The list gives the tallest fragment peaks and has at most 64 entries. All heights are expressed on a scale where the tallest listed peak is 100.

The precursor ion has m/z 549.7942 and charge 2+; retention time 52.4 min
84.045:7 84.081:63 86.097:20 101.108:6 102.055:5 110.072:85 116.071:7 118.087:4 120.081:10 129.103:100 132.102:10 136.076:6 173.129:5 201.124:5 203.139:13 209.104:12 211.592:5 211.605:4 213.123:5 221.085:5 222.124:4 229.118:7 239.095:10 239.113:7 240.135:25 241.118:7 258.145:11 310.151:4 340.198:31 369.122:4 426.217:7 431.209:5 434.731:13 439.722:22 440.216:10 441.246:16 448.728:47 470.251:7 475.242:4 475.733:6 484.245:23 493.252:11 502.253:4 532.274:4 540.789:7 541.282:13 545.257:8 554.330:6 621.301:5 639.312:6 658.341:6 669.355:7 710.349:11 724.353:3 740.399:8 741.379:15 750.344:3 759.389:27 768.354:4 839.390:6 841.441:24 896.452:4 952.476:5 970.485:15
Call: KETADITHAL
How sure: 99%
Lower-ranked matches: none
Precursor error: +2.0 ppm; Explained intensity: 70%; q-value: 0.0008; Species: Homo sapiens; Measured neutral mass: 1097.574 Da; Residues whose order the peaks leave open: none
Peaks accounted for:
84.045 7 imm. E-H2O
84.081 63 imm. K-NH3
86.097 20 imm. L/I
101.108 6 a1
102.055 5 imm. E
110.072 85 imm. H
116.071 7 ?
118.087 4 ?
120.081 10 ?
129.103 100 ?
132.102 10 y1
136.076 6 ?
173.129 5 ?
201.124 5 internal-DI-CO
203.139 13 y2
209.104 12 internal-HA
211.592 5 ?
211.605 4 ?
213.123 5 ?
221.085 5 ?
222.124 4 ?
229.118 7 internal-DI
239.095 10 ?
239.113 7 internal-TH
240.135 25 b2-H2O
241.118 7 b2-NH3
258.145 11 b2
310.151 4 internal-THA
340.198 31 y3
369.122 4 ?
426.217 7 ?
431.209 5 ?
434.731 13 ?
439.722 22 b8-H2O 2+
440.216 10 b8-NH3 2+
441.246 16 y4
448.728 47 b8 2+
470.251 7 ?
475.242 4 b9-H2O 2+
475.733 6 b9-NH3 2+
484.245 23 b9 2+
493.252 11 ?
502.253 4 ?
532.274 4 ?
540.789 7 p-H2O 2+
541.282 13 p-NH3 2+
545.257 8 b5
554.330 6 y5
621.301 5 ?
639.312 6 ?
658.341 6 b6
669.355 7 y6
710.349 11 ?
724.353 3 ?
740.399 8 y7
741.379 15 b7-H2O
750.344 3 ?
759.389 27 b7
768.354 4 ?
839.390 6 ?
841.441 24 y8
896.452 4 b8
952.476 5 y9-H2O
970.485 15 y9

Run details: The sample comes from Homo sapiens. Experimental condition: strain: HAP1; material: cultured cells; extract: HLA class I immunopeptides (W6/32 immunoprecipitation). The spectra come from peptides that were not subjected to protease digestion. MS/MS on Q Exactive HF, fragmentation by HCD.